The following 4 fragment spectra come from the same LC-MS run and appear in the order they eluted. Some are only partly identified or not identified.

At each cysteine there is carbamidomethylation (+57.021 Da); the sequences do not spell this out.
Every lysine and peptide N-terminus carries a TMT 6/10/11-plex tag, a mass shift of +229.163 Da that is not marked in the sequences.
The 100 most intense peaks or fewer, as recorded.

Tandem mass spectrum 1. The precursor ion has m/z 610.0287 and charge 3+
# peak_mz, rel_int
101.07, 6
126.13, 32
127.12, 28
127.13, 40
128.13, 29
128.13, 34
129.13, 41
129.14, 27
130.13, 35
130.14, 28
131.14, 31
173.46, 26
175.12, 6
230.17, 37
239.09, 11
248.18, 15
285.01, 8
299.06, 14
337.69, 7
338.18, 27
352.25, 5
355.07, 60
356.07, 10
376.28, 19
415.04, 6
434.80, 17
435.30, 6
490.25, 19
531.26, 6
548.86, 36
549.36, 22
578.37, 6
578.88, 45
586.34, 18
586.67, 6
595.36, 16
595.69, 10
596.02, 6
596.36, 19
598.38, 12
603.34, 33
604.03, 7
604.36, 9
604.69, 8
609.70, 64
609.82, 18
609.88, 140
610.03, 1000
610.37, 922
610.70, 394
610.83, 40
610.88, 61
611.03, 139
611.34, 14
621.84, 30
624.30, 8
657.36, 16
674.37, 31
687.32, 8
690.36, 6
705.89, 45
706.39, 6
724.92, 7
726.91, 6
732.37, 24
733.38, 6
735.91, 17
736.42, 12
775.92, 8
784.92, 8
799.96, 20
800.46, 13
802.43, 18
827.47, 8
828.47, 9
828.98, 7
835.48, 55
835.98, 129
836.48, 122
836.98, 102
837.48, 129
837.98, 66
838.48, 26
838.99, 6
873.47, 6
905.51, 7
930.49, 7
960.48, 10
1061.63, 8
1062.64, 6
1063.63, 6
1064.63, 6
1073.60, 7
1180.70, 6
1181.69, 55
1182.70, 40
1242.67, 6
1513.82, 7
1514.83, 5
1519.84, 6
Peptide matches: no reliable match

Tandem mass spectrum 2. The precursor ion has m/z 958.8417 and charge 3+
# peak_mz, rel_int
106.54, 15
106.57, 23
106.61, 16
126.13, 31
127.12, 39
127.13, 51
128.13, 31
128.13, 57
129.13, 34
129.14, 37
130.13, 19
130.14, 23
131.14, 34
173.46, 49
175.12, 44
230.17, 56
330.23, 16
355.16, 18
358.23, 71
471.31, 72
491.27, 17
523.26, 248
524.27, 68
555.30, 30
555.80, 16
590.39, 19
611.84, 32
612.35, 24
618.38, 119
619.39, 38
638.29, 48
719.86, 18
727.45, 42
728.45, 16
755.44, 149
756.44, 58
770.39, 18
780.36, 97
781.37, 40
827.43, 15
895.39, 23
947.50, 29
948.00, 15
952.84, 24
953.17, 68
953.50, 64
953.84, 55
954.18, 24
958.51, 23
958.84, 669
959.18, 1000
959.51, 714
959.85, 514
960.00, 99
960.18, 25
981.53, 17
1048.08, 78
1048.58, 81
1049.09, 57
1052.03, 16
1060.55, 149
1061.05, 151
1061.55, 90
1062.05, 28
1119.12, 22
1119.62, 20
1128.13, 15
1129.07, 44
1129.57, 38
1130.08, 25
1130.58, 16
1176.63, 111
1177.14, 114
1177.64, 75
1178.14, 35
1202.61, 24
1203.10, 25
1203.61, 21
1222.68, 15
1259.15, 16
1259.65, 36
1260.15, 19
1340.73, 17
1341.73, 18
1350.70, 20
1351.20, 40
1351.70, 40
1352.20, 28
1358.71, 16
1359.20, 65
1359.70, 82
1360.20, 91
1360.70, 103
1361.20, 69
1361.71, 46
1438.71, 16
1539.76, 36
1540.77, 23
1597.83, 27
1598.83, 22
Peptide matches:
  QLFHPEQLITGKEDAAN[+0.9840]NYAR (near certain)
Modified residues: deamidation on N17
Explained intensity: 89%
Bonds covered: 14 of 20
Assigned peaks:
* 126.13 = reporter
* 127.12 = reporter
* 127.13 = reporter
* 128.13 = reporter
* 128.13 = reporter
* 129.13 = reporter
* 129.14 = reporter
* 130.13 = reporter
* 130.14 = reporter
* 131.14 = reporter
* 175.12 = y1
* 230.17 = tag ion
* 330.23 = a1
* 355.16 = internal PEQ
* 358.23 = b1
* 471.31 = b2
* 491.27 = b6^2
* 523.26 = y4
* 524.27 = y4 13C
* 555.30 = b7^2
* 555.80 = b7^2 13C
* 590.39 = a3
* 611.84 = b8^2
* 612.35 = b8^2 13C
* 618.38 = b3
* 619.39 = b3 13C
* 638.29 = y5
* 719.86 = y11^2
* 727.45 = a4
* 728.45 = a4 13C
* 755.44 = b4
* 756.44 = b4 13C
* 770.39 = y12^2
* 780.36 = y7
* 781.37 = y7 13C
* 895.39 = y8
* 947.50 = y15^2
* 948.00 = y15^2 13C
* 952.84 = parent-H2O^3
* 953.17 = parent-NH3^3
* 953.50 = parent-NH3^3 13C
* 953.84 = parent-NH3^3 13C2
* 954.18 = parent-NH3^3 13C3
* 958.84 = parent^3
* 959.18 = parent^3 13C
* 959.51 = parent^3 13C2
* 959.85 = parent^3 13C3
* 981.53 = b6
* 1048.08 = b14^2
* 1048.58 = b14^2 13C
* 1049.09 = b14^2 13C2
* 1052.03 = y17-NH3^2
* 1060.55 = y17^2
* 1061.05 = y17^2 13C
* 1061.55 = y17^2 13C2
* 1062.05 = y17^2 13C3
* 1119.12 = b16^2
* 1119.62 = b16^2 13C
* 1129.07 = y18^2
* 1129.57 = y18^2 13C
* 1130.08 = y18^2 13C2
* 1130.58 = y18^2 13C3
* 1176.63 = b17^2
* 1177.14 = b17^2 13C
* 1177.64 = b17^2 13C2
* 1178.14 = b17^2 13C3
* 1202.61 = y19^2
* 1203.10 = y19^2 13C
* 1203.61 = y19^2 13C2
* 1222.68 = b8
* 1259.15 = y20^2
* 1259.65 = y20^2 13C
* 1260.15 = y20^2 13C2
* 1350.70 = b20^2
* 1351.20 = b20^2 13C
* 1351.70 = b20^2 13C2
* 1352.20 = b20^2 13C3
* 1438.71 = y11
* 1539.76 = y12
* 1540.77 = y12 13C

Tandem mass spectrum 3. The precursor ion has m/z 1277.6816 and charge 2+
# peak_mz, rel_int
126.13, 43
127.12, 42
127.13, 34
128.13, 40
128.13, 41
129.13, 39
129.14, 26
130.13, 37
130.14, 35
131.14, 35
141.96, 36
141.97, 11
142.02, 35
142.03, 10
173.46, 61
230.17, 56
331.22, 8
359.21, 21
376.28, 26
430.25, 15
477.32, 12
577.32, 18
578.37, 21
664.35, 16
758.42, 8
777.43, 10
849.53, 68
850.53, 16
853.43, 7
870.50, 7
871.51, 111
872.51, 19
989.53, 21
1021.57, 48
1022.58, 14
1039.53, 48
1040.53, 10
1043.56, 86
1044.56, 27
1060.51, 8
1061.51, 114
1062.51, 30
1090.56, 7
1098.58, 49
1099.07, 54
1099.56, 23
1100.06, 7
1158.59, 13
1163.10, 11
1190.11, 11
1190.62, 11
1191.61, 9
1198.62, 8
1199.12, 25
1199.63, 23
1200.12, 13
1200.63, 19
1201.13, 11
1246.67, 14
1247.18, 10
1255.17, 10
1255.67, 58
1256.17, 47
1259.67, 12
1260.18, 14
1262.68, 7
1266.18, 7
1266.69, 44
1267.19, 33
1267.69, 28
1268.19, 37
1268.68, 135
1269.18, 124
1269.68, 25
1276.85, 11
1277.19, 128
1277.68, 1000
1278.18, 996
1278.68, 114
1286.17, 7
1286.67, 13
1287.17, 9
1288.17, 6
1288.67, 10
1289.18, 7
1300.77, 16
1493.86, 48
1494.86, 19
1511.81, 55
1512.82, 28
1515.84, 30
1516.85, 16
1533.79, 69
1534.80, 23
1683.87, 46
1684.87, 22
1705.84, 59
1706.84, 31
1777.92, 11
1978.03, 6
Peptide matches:
  EAFSLFDKDGDGTITTK plus a sodium ion in place of a proton (+21.982 Da), site not determined (very likely)
From protein: Calmodulin-1 (CALM1, P0DP23)
Position in protein: 15-31
Protein's organism: Homo sapiens
Assigned peaks:
* 126.13 = reporter
* 127.12 = reporter
* 127.13 = reporter
* 128.13 = reporter
* 128.13 = reporter
* 129.13 = reporter
* 129.14 = reporter
* 130.13 = reporter
* 130.14 = reporter
* 131.14 = reporter
* 230.17 = tag ion
* 331.22 = a1
* 359.21 = b1
* 376.28 = y1
* 430.25 = b2
* 477.32 = y2
* 577.32 = b3
* 578.37 = y3
* 664.35 = b4
* 758.42 = y10^2
* 777.43 = b5
* 849.53 = y6
* 850.53 = y6 13C
* 853.43 = b11^2
* 989.53 = y14^2
* 1039.53 = b7
* 1040.53 = b7 13C
* 1043.56 = y8
* 1044.56 = y8 13C
* 1098.58 = y16^2
* 1158.59 = y9
* 1268.68 = parent-H2O^2
* 1269.18 = parent-H2O^2 13C
* 1269.68 = parent-H2O^2 13C2
* 1277.68 = parent^2
* 1278.18 = parent^2 13C
* 1278.68 = parent^2 13C2
* 1511.81 = b9
* 1512.82 = b9 13C
* 1515.84 = y10
* 1516.85 = y10 13C
* 1705.84 = b11
* 1706.84 = b11 13C
* 1777.92 = y12

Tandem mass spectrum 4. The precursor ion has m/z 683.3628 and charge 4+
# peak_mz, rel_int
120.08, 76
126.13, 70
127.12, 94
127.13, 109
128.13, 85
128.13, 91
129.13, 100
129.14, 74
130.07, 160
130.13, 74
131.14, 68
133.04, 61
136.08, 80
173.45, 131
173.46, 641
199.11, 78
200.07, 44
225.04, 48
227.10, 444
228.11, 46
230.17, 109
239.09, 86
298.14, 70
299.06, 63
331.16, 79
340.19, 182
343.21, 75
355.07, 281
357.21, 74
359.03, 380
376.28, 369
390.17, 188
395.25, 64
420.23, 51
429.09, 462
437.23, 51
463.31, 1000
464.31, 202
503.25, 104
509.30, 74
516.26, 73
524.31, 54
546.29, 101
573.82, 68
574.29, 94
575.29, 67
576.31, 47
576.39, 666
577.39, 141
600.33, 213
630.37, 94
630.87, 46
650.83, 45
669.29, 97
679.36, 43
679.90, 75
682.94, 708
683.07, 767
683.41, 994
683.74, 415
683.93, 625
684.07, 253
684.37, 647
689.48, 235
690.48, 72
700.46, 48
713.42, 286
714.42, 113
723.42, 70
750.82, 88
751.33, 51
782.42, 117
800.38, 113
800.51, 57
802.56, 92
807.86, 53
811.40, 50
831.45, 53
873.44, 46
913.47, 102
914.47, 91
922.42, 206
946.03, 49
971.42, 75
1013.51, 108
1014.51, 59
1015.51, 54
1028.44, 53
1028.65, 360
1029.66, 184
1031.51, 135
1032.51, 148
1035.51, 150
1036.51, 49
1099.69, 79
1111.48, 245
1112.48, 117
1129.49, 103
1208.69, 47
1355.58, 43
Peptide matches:
  TWT[+79.9663]LCGTPEYLAPEIILSK (likely)
  T[+79.9663]WTLCGTPEYLAPEIILSK (long shot)
The peaks do not settle the modification site.
Assigned peaks (top candidate):
* 126.13 = reporter
* 127.12 = reporter
* 127.13 = reporter
* 128.13 = reporter
* 128.13 = reporter
* 129.13 = reporter
* 129.14 = reporter
* 130.13 = reporter
* 131.14 = reporter
* 133.04 = imm. C(cam)
* 136.08 = imm. Y
* 230.17 = tag ion
* 298.14 = internal APE
* 340.19 = internal PEI
* 376.28 = y1
* 390.17 = internal PEY
* 463.31 = y2
* 464.31 = y2 13C
* 503.25 = internal PEYL
* 574.29 = internal PEYLA
* 575.29 = internal PEYLA 13C
* 576.39 = y3
* 577.39 = y3 13C
* 600.33 = b3-H3PO4
* 679.90 = y10-NH3^2
* 689.48 = y4
* 690.48 = y4 13C
* 713.42 = b4-H3PO4
* 714.42 = b4-H3PO4 13C
* 802.56 = y5
* 811.40 = b4
* 873.44 = b5-H3PO4
* 971.42 = b5
* 1028.44 = b6
* 1028.65 = y7
* 1029.66 = y7 13C
* 1031.51 = b7-H3PO4
* 1032.51 = b7-H3PO4 13C
* 1099.69 = y8
* 1111.48 = b7-H2O
* 1112.48 = b7-H2O 13C
* 1129.49 = b7
* 1355.58 = b9

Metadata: Derived from Homo sapiens. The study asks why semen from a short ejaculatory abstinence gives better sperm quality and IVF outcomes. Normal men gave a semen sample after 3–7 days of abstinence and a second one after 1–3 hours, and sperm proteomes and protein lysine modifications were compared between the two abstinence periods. Conditions of this sample: material: sperm from semen; clinical group: normal. The sample was digested using trypsin. These are HCD spectra acquired on Orbitrap Fusion.